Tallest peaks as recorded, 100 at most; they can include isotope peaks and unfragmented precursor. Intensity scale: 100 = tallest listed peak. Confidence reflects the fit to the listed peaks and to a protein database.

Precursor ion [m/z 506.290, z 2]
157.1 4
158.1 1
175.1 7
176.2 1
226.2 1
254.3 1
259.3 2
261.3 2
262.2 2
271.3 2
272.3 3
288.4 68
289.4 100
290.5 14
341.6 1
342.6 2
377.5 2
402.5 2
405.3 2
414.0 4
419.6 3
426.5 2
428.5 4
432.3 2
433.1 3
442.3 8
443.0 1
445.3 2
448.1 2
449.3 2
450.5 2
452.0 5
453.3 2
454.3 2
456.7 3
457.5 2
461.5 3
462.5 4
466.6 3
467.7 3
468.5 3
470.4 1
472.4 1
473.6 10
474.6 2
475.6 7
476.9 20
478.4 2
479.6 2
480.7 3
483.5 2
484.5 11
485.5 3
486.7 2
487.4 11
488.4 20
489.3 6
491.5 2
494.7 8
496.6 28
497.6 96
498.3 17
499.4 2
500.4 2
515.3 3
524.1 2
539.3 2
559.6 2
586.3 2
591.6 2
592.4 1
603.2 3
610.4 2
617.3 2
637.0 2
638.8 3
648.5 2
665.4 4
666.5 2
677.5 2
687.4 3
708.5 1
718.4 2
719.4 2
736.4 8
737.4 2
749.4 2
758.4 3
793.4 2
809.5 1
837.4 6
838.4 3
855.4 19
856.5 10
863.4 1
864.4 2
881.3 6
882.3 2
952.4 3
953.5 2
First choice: RPATAPAATR
Reliability: very high, 99%
Chemical formula: C42H74N16O13; Calculated mass: 1010.5621 Da; Intensity explained: 25%; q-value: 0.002; Taxon: Bemisia tabaci
Assignments: 175.1 (y1) | 515.3 (y5) | 687.4 (y7) | 758.4 (y8) | 855.4 (y9) | 665.4 (b7) | 736.4 (b8) | 157.1 (y1-H2O) | 718.4 (b8-H2O) | 497.6 (precursor-H2O++) | 666.5 (b7 isotope) | 737.4 (b8 isotope) | 856.5 (y9 isotope)

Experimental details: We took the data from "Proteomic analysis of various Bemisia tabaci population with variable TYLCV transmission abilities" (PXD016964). organism=Bemisia tabaci. Adults ground in liquid nitrogen, TCA-acetone precipitation, urea solubilisation, DTT reduction, MMTS blocking, trypsin digestion, SPE desalting; nanoLC C18 on LTQ Orbitrap Velos, top-10 DDA, triplicate injections with blanks. Enzymatic digestion was performed using trypsin. Instrument | LTQ Orbitrap Velos. Fragment m/z values are accurate only to about 0.5.